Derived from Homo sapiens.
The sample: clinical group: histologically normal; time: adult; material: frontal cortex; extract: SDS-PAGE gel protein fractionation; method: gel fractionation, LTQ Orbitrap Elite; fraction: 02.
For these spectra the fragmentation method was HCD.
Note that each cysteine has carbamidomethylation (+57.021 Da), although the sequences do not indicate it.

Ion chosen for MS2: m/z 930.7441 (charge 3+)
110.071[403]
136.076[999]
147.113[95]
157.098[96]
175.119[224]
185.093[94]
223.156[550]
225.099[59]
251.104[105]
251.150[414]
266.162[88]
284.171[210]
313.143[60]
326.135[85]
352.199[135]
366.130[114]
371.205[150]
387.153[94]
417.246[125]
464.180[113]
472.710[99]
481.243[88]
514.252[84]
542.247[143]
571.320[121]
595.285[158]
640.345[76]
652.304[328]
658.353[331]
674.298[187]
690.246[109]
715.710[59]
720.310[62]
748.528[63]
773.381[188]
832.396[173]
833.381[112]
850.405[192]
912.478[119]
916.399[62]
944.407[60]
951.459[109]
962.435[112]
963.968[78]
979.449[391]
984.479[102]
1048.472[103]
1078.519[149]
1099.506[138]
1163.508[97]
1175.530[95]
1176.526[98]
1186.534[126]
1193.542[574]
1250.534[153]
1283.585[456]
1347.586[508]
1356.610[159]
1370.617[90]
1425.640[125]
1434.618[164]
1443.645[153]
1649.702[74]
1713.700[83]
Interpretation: HITENGPTEVDYSPSDM[Oxidation]QDSSLSHK [almost certain]
Modified residues: oxidation on M17; Molecular formula: C115H176N32O47S; Error: +0.7 ppm; Share of listed intensity explained: 86%; Organism: Homo sapiens; Measured neutral mass: 2789.210 Da; Residues the ladder does not order: H1-I2, P7-T8, M17-Q18, S21-L22
Peak identities:
110.071[403] "immonium H"
136.076[999] "immonium Y"
147.113[95] "y1+"
157.098[96] "SP-CO internal"
175.119[224] "?"
185.093[94] "SP internal"
223.156[550] "a2+"
225.099[59] "SH internal"
251.104[105] "YS internal"
251.150[414] "b2+"
266.162[88] "y2-H2O+"
284.171[210] "y2+"
313.143[60] "?"
326.135[85] "?"
352.199[135] "b3+"
366.130[114] "DYS internal"
371.205[150] "y3+"
387.153[94] "SPSD internal"
417.246[125] "?"
464.180[113] "?"
472.710[99] "?"
481.243[88] "b4+"
514.252[84] "?"
542.247[143] "PTEVD internal"
571.320[121] "y5+"
595.285[158] "b5+"
640.345[76] "y6-H2O+"
652.304[328] "b6+"
658.353[331] "y6+"
674.298[187] "y12++"
690.246[109] "PSDM[Oxidation]QD internal"
715.710[59] "?"
720.310[62] "?"
748.528[63] "?"
773.381[188] "y7+"
832.396[173] "b8-H2O+"
833.381[112] "b8-NH3+"
850.405[192] "b8+"
912.478[119] "?"
916.399[62] "?"
944.407[60] "?"
951.459[109] "a9+"
962.435[112] "?"
963.968[78] "?"
979.449[391] "b9+"
984.479[102] "y9-CH4SO+"
1048.472[103] "y9+"
1078.519[149] "b10+"
1099.506[138] "y10-CH4SO+"
1163.508[97] "y10+"
1175.530[95] "b11-H2O+"
1176.526[98] "b11-NH3+"
1186.534[126] "y11-CH4SO+"
1193.542[574] "b11+"
1250.534[153] "y11+"
1283.585[456] "y12-CH4SO+"
1347.586[508] "y12+"
1356.610[159] "b12+"
1370.617[90] "y13-CH4SO+"
1425.640[125] "b13-H2O+"
1434.618[164] "y13+"
1443.645[153] "b13+"
1649.702[74] "?"
1713.700[83] "?"